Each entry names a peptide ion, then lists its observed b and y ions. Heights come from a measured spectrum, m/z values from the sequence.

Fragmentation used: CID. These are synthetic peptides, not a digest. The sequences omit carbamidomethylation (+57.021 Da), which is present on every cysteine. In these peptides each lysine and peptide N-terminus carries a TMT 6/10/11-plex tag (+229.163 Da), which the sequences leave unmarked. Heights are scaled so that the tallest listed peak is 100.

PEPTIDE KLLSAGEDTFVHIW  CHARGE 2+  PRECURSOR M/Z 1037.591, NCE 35
455.240 4 y3+
587.428 2 b1+
636.882 4 b8++
687.838 7 y12++
700.512 2 b2+
701.377 2 y5+
760.940 21 b10++
802.425 4 y6+
810.474 47 b11++
813.596 4 b3+
879.004 100 b12++
900.628 1 b4+
917.452 1 y7+
935.546 68 b13++
971.665 4 b5+
1103.516 2 y9+
1157.729 4 b7+
1174.553 1 y10+
1261.585 1 y11+
1272.756 12 b8+
1373.804 2 b9+
1374.669 2 y12+
1520.872 5 b10+
1619.941 19 b11+

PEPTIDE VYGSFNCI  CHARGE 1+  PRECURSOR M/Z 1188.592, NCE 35
406.175 2 y3+
492.302 45 b2+
549.323 27 b3+
553.244 1 y4+
636.355 56 b4+
640.276 2 y5+
783.424 57 b5+
860.361 47 y7+
897.467 93 b6+
1057.497 100 b7+

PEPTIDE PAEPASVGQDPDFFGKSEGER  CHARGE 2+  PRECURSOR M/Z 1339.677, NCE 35
527.303 10 b3+
695.393 2 b5+
749.380 1 y11++
782.425 3 b6+
881.493 4 b7+
934.516 1 y6+
938.514 1 b8+
991.537 2 y7+
992.484 1 y16++
1066.573 3 b9+
1076.529 7 y18++
1138.605 3 y8+
1181.600 92 b10+
1252.621 5 b20++
1285.674 39 y9+
1393.680 18 b12+
1400.701 1 y10+
1497.754 100 y11+
1540.748 2 b13+
1612.781 2 y12+
1687.817 2 b14+
1797.860 4 y14+
1896.929 2 y15+
1983.961 1 y16+

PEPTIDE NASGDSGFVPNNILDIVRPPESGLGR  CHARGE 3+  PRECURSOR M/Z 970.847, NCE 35
344.213 7 b1+
345.224 1 y3+
406.717 2 y8++
415.250 5 b2+
484.767 3 y9++
489.278 17 y5+
502.282 5 b3+
534.301 1 y10++
559.304 4 b4+
590.844 43 y11++
618.321 1 y6+
648.357 5 y12++
674.331 50 b5+
704.899 2 y13++
715.373 3 y7+
761.363 5 b6+
812.426 37 y8+
818.384 11 b7+
924.010 31 y17++
1047.079 6 y19++
1050.058 12 b18++
1064.521 38 b9+
1067.596 2 y10+
1075.589 9 y20++
1119.105 100 y21++
1147.111 2 b20++
1176.619 3 y22++
1180.680 6 y11+
1205.130 11 y23++
1211.632 19 b21++
1248.646 21 y24++
1255.148 2 b22++
1275.617 5 b11+
1283.659 10 b23++
1284.164 15 y25++
1295.707 1 y12+
1340.201 1 b24++
1368.711 8 b25++
1389.660 2 b12+
1408.791 1 y13+
1502.744 2 b13+
1615.828 1 b14+
1730.855 10 b15+
1749.961 2 y16+

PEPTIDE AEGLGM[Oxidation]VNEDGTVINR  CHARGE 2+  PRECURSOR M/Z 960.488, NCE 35
430.250 13 b2+
600.355 13 b4+
657.377 7 b5+
659.383 100 y6+
660.814 33 y12++
774.410 13 y7+
903.453 13 y8+
1017.496 7 y9+
1261.593 40 b10+
1263.600 7 y11+

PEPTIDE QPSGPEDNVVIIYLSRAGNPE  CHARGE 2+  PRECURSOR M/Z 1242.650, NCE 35
358.229 15 b1+
359.156 1 y3+
455.282 1 b2+
542.314 8 b3+
599.335 9 b4+
643.316 5 y6+
696.388 1 b5+
730.348 16 y7+
825.430 12 b6+
843.432 22 y8+
894.960 4 y16++
940.457 77 b7+
943.486 2 y17++
999.547 16 b16++
1006.495 59 y9+
1015.513 2 y19++
1035.065 3 b17++
1054.500 19 b8+
1063.576 22 b18++
1119.579 51 y10+
1120.597 56 b19++
1153.569 21 b9+
1169.124 13 b20++
1232.663 13 y11+
1252.637 15 b10+
1331.732 37 y12+
1365.721 23 b11+
1430.800 12 y13+
1478.805 22 b12+
1544.843 100 y14+
1641.869 10 b13+
1659.870 17 y15+
1754.953 4 b14+
1788.913 1 y16+
1841.985 1 b15+
1885.965 12 y17+
1942.987 12 y18+
1998.086 1 b16+

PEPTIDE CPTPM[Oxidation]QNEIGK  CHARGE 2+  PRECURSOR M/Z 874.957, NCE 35
376.276 22 y1+
390.201 94 b1+
433.297 59 y2+
487.254 6 b2+
546.381 56 y3+
581.310 37 y8++
588.301 61 b3+
631.834 4 y9++
675.424 15 y4+
680.361 35 y10++
789.467 39 y5+
832.389 9 b5+
917.525 15 y6+
960.448 22 b6+
1064.561 2 y7+
1161.614 52 y8+
1203.534 22 b8+
1262.661 2 y9+
1316.618 22 b9+
1359.714 100 y10+
1373.639 7 b10+

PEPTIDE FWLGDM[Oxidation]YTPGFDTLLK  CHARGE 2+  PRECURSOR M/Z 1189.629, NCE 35
376.276 6 y1+
377.239 4 b1+
489.360 6 y2+
563.318 9 b2+
602.444 2 y3+
676.402 9 b3+
703.492 19 y4+
733.423 4 b4+
818.518 2 y5+
848.450 38 b5+
995.486 4 b6+
1022.608 2 y7+
1119.661 43 y8+
1158.549 100 b7+
1220.709 6 y9+
1259.597 11 b8+
1383.772 4 y10+
1530.807 11 y11+
1675.766 6 b12+
1702.856 6 y13+
1815.940 2 y14+

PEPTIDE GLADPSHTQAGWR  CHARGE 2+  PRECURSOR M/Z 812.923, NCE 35
287.192 3 b1+
400.276 5 b2+
471.313 5 b3+
489.257 2 y4+
568.799 2 b9++
586.340 92 b4+
604.317 2 b10++
617.315 2 y5+
632.828 3 b11++
718.363 2 y6+
725.867 6 b12++
770.425 3 b6+
855.422 1 y7+
907.484 1 b7+
1008.531 1 b8+
1039.507 100 y9+
1136.590 2 b9+
1154.534 4 y10+
1225.571 2 y11+
1338.655 1 y12+
1450.728 3 b12+

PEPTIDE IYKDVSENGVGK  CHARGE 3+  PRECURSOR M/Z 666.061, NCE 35
343.254 6 b1+
376.276 7 y1+
432.291 4 b3++
433.297 20 y2+
489.805 56 b4++
506.318 2 b2+
532.366 5 y3+
539.339 10 b5++
582.855 6 b6++
589.387 14 y4+
647.376 22 b7++
703.430 10 y5+
704.398 21 b8++
732.909 22 b9++
745.933 5 y10++
782.443 17 b10++
810.953 6 b11++
827.464 25 y11++
832.473 5 y6+
919.505 100 y7+
978.602 2 b4+
1018.573 15 y8+
1077.671 1 b5+
1133.600 1 y9+

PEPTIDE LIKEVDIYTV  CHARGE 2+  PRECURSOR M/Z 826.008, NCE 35
343.254 2 b1+
456.338 2 b2+
521.357 4 b5++
578.871 100 b6++
635.413 43 b7++
716.944 58 b8++
767.468 20 b9++
813.596 1 b3+
942.639 1 b4+
1041.707 2 b5+
1156.734 3 b6+
1195.677 2 y8+
1269.818 3 b7+
1308.761 2 y9+
1432.882 1 b8+

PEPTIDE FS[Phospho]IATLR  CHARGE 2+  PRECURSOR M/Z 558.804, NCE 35
175.119 14 y1+
230.648 18 y4++
288.203 18 y2+
377.239 21 b1+
389.251 40 y3+
460.288 42 y4+
544.237 25 b2+
573.372 100 y5+
657.321 14 b3+
728.358 28 b4+
740.370 5 y6+
942.490 3 b6+

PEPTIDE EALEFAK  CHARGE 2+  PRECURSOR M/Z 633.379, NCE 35
359.213 58 b1+
376.276 46 y1+
430.250 78 b2+
447.313 48 y2+
543.334 75 b3+
594.381 100 y3+
672.377 90 b4+
723.424 68 y4+
819.445 40 b5+
836.508 57 y5+
890.482 32 b6+
907.545 72 y6+